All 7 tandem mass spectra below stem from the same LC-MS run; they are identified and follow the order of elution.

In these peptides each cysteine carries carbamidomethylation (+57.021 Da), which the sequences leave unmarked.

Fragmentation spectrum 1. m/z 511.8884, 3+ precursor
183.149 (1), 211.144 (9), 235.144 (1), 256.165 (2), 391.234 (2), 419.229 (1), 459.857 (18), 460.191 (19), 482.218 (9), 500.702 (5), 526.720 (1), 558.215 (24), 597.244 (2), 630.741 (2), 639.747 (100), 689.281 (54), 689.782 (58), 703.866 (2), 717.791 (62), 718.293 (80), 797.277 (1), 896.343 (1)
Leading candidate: VGVYDKDCDCFR
Assignment confidence: 0.99
Alternatives: none found
Mods: only the fixed ones
Molecular formula: C64H96N18O22S2
Cleavages seen: 7 of 11
Neutral mass: 1532.643 Da
Residues whose order the peaks leave open: K6-C8, C10-R12
Explained peaks: 256.165 = b3; 391.234 = a4; 419.229 = b4; 459.857 = y10^3; 460.191 = y10^3+i; 482.218 = y3; 500.702 = y7^2; 526.720 = b9^2; 558.215 = y8^2; 597.244 = y4; 630.741 = y9-H2O^2; 639.747 = y9^2; 689.281 = y10^2; 689.782 = y10^2+i; 717.791 = y11^2; 718.293 = y11^2+i

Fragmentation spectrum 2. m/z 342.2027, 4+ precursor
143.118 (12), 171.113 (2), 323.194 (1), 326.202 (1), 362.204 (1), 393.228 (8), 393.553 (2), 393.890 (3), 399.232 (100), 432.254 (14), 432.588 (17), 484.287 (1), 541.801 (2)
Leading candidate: AVLDKLHNLNTK
Assignment confidence: 0.90
Alternatives: none found
Mods: none
Molecular formula: C60H104N18O18
Cleavages seen: 5 of 11
Neutral mass: 1364.782 Da
Residues whose order the peaks leave open: K5-L9, N10-K12
Explained peaks: 143.118 = a2; 171.113 = b2; 323.194 = y8^3; 362.204 = y3; 432.254 = y11^3; 432.588 = y11^3+i; 484.287 = y8^2; 541.801 = y9^2

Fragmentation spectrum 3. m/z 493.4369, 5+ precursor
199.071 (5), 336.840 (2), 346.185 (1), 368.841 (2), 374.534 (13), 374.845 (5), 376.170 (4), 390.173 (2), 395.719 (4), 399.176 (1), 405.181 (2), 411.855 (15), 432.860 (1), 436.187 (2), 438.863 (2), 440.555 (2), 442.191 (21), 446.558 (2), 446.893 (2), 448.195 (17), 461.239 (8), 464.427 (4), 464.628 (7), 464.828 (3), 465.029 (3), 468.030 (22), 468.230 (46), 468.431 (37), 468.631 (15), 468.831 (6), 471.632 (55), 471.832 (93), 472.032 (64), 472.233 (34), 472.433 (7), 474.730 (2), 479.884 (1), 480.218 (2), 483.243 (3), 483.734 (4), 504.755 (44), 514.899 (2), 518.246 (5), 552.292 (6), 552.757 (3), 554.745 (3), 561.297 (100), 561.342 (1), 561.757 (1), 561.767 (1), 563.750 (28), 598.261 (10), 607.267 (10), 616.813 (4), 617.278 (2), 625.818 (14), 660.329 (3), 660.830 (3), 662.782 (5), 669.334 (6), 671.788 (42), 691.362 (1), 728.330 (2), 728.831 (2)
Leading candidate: VHTVRDEECSELSMVADKTEK
Assignment confidence: 0.90
Alternatives: none found
Mods: only the fixed ones
Molecular formula: C100H167N29O39S2
Cleavages seen: 8 of 20
Neutral mass: 2462.148 Da
Residues whose order the peaks leave open: V1-E8, A16-K21
Explained peaks: 336.840 = y9^3; 346.185 = y6^2; 374.534 = y10^3; 376.170 = b9^3; 395.719 = y7^2; 405.181 = b10^3; 446.558 = y12^3; 446.893 = y12^3+i; 448.195 = b11^3; 461.239 = y8^2; 474.730 = b8-H2O^2; 483.734 = b8^2; 504.755 = y9^2; 514.899 = b13^3; 552.292 = y10-H2O^2; 554.745 = b9-H2O^2; 561.297 = y10^2; 563.750 = b9^2; 598.261 = b10-H2O^2; 607.267 = b10^2; 616.813 = y11-H2O^2; 625.818 = y11^2; 660.329 = y12-H2O^2; 660.830 = y12-H2O^2+i; 662.782 = b11-H2O^2; 669.334 = y12^2; 671.788 = b11^2; 691.362 = y6; 728.330 = b12^2; 728.831 = b12^2+i

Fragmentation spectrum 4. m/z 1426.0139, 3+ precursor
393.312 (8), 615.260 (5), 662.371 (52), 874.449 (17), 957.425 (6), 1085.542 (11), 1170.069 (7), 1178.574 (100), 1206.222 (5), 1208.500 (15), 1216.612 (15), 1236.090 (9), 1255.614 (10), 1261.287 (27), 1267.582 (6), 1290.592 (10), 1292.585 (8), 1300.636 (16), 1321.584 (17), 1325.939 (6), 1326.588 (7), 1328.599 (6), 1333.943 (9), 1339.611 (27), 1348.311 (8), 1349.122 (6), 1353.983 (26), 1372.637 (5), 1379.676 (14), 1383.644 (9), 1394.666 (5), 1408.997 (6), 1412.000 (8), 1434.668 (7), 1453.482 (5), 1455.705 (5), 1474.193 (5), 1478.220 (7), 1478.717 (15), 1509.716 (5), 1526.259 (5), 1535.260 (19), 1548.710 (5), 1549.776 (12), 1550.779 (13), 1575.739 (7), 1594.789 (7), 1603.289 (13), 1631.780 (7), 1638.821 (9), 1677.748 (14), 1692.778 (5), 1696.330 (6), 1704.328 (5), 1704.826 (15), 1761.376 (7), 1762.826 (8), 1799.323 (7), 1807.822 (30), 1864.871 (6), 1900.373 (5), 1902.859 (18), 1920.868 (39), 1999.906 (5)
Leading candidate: TDYDNFLMAHLINEKDGETFQLMGLYGREPDLSSDIK
Assignment confidence: 0.90
Alternatives: none found
Mods: none
Molecular formula: C188H287N47O63S2
Cleavages seen: 17 of 36
Neutral mass: 4275.020 Da
Residues whose order the peaks leave open: T1-D2, Y3-L7, G17-E18, T19-M23, G24-L25, G27-E29, P30-D31, L32-K37
Explained peaks: 615.260 = internal-PDLSSD; 662.371 = y6; 874.449 = y8; 1085.542 = y19^2; 1170.069 = y21-NH3^2; 1178.574 = y21^2; 1208.500 = b10; 1216.612 = y11; 1236.090 = y22^2; 1321.584 = b11; 1353.983 = y35^3; 1379.676 = y12; 1434.668 = b12; 1478.220 = y26^2; 1478.717 = y26^2+i; 1526.259 = y27-NH3^2; 1548.710 = b13; 1549.776 = y14; 1550.779 = y14+i; 1594.789 = y28-NH3^2; 1603.289 = y28^2; 1638.821 = y29^2; 1677.748 = b14; 1692.778 = b29-H2O^2; 1704.328 = y30^2; 1704.826 = y30^2+i; 1799.323 = b31-NH3^2; 1807.822 = b31^2; 1902.859 = b16-H2O; 1920.868 = b16; 1999.906 = b35-H2O^2

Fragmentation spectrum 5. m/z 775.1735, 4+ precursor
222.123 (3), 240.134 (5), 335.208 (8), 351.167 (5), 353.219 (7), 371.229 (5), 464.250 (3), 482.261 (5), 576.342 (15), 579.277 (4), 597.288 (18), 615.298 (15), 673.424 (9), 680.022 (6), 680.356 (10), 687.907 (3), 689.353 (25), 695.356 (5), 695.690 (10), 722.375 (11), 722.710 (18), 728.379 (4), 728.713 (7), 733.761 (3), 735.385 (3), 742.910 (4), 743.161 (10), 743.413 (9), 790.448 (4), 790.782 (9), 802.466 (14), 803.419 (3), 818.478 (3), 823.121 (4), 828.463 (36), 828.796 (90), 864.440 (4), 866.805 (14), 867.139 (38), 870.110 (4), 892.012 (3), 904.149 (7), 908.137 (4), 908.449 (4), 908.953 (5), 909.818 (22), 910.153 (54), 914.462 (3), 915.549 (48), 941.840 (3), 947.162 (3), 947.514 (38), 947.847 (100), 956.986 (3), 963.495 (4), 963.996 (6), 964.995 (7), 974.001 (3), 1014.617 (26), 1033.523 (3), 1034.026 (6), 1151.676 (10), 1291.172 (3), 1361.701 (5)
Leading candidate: EKIEDNGNFRLFLEQIHVLENSLVLK
Assignment confidence: 0.90
Alternatives: none found
Mods: none
Molecular formula: C140H225N37O42
Cleavages seen: 11 of 25
Neutral mass: 3096.665 Da
Residues whose order the peaks leave open: G7-I16, N21-K26
Explained peaks: 240.134 = b2-H2O; 353.219 = b3-H2O; 371.229 = b3; 482.261 = b4-H2O; 576.342 = y10^2; 597.288 = b5-H2O; 615.298 = b5; 673.424 = y6; 687.907 = y12-H2O^2; 695.356 = b17^3; 695.690 = b17^3+i; 728.379 = b18^3; 728.713 = b18^3+i; 742.910 = y25^4; 743.161 = y25^4+i; 743.413 = y25^4+2i; 790.448 = y20^3; 790.782 = y20^3+i; 802.466 = y7; 828.463 = y21^3; 828.796 = y21^3+i; 866.805 = y22^3; 867.139 = y22^3+i; 908.449 = b15-H2O^2; 908.953 = b15-NH3^2; 909.818 = y23^3; 910.153 = y23^3+i; 915.549 = y8; 947.514 = y24^3; 947.847 = y24^3+i; 964.995 = b16-H2O^2; 974.001 = b16^2; 1014.617 = y9; 1033.523 = b17-H2O^2; 1034.026 = b17-NH3^2; 1151.676 = y10; 1361.701 = b23-NH3^2

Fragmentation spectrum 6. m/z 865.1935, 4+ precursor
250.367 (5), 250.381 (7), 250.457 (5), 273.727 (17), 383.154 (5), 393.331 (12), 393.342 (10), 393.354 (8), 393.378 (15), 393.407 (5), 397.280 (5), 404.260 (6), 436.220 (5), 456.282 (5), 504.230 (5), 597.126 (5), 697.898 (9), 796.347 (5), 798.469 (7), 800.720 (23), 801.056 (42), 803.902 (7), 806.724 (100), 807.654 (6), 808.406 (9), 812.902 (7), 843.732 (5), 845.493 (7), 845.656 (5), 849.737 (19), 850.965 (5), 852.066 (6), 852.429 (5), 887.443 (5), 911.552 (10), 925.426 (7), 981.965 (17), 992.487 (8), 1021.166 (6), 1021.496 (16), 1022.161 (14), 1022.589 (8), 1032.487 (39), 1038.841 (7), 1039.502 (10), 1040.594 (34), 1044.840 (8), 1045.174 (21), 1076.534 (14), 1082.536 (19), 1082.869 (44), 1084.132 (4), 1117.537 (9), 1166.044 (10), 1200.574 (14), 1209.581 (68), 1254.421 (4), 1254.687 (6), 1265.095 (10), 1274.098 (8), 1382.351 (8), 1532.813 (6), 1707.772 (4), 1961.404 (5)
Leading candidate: VLIASSNLLEPSGITIDYLTDTLYWCDTKR
Assignment confidence: 0.90
Alternatives: none found
Mods: only the fixed ones
Molecular formula: C155H245N37O50S
Cleavages seen: 11 of 29
Neutral mass: 3456.745 Da
Residues whose order the peaks leave open: V1-L2, S5-L8, P11-S12, G13-I14, D17-D27, T28-R30
Explained peaks: 397.280 = b4; 404.260 = y3; 798.469 = b8; 806.724 = y20^3; 849.737 = y21^3; 911.552 = b9; 925.426 = y14^2; 981.965 = y15^2; 1021.166 = y26^3; 1021.496 = y26^3+i; 1022.589 = b10-H2O; 1032.487 = y16^2; 1040.594 = b10; 1044.840 = y27^3; 1045.174 = y27^3+i; 1082.536 = y28^3; 1082.869 = y28^3+i; 1117.537 = y18^2; 1200.574 = y20-H2O^2; 1209.581 = y20^2; 1265.095 = y21-H2O^2; 1274.098 = y21^2

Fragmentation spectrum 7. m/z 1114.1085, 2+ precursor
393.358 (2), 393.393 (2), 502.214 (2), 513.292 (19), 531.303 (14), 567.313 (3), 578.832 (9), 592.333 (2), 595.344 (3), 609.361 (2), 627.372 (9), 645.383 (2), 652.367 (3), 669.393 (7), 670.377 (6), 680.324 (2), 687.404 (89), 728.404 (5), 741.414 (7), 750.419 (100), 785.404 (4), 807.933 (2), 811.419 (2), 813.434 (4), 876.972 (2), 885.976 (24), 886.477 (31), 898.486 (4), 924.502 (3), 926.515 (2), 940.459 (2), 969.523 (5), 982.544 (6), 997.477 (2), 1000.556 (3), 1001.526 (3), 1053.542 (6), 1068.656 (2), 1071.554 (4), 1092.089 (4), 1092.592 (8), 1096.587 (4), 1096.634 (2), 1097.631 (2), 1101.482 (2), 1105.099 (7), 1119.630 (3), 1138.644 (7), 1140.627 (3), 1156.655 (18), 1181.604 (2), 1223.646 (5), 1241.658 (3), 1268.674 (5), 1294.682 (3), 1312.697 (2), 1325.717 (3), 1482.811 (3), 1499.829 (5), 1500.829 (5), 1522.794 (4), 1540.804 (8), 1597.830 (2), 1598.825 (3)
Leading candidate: LITEGVDTLEGLALDWIGRR
Assignment confidence: 0.90
Alternatives: none found
Mods: none
Molecular formula: C99H163N27O31
Cleavages seen: 7 of 19
Neutral mass: 2226.202 Da
Residues whose order the peaks leave open: L1-E4, G5-V6, T8-E10, G11-L12, L14-D15, W16-R20
Explained peaks: 513.292 = internal-WIGR; 578.832 = y10^2; 595.344 = b6-H2O; 670.377 = y5-NH3; 687.404 = y5; 741.414 = y13-H2O^2; 750.419 = y13^2; 785.404 = y6-NH3; 807.933 = y14^2; 811.419 = b8-H2O; 876.972 = y16-H2O^2; 885.976 = y16^2; 886.477 = y16^2+i; 898.486 = y7-NH3; 924.502 = b9-H2O; 969.523 = y8-NH3; 1053.542 = b10-H2O; 1071.554 = b10; 1105.099 = precursor-H2O^2; 1138.644 = y10-H2O; 1156.655 = y10; 1223.646 = b12-H2O; 1241.658 = b12; 1268.674 = y11-NH3; 1294.682 = b13-H2O; 1312.697 = b13; 1482.811 = y13-NH3; 1499.829 = y13; 1500.829 = y13+i; 1522.794 = b15-H2O; 1540.804 = b15; 1597.830 = y14-NH3; 1598.825 = y14-NH3+i

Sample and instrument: The sample was sourced from Mus musculus. Sample conditions: genotype: humanized sickle cell disease (Townes); material: urinary exosomes. The digesting enzyme was trypsin. Recorded with CID fragmentation (instrument: LTQ Orbitrap).